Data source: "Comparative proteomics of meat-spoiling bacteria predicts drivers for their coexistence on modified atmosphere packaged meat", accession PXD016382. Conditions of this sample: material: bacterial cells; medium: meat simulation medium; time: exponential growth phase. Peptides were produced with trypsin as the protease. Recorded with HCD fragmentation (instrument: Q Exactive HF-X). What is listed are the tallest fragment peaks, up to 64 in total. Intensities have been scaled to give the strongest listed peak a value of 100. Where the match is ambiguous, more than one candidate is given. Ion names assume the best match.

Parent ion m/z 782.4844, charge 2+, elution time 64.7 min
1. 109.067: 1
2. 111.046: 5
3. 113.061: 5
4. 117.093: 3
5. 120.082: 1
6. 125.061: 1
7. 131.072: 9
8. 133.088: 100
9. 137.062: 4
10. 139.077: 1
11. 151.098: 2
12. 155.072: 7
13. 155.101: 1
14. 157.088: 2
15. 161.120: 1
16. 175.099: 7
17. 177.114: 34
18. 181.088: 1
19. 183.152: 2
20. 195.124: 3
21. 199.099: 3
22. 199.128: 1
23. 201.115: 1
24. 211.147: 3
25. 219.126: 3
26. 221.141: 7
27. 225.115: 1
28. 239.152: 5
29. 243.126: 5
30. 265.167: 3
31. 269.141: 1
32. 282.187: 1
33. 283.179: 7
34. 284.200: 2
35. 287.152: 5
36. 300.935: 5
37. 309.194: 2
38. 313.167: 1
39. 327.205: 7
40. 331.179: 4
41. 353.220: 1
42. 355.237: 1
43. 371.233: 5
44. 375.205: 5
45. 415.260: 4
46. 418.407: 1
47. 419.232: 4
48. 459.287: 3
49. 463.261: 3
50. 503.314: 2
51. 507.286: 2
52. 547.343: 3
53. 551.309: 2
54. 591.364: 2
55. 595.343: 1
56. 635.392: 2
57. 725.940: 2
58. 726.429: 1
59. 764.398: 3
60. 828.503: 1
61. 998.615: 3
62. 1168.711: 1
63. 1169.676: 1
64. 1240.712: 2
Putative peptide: no confident match
Precursor neutral mass: 1562.954 Da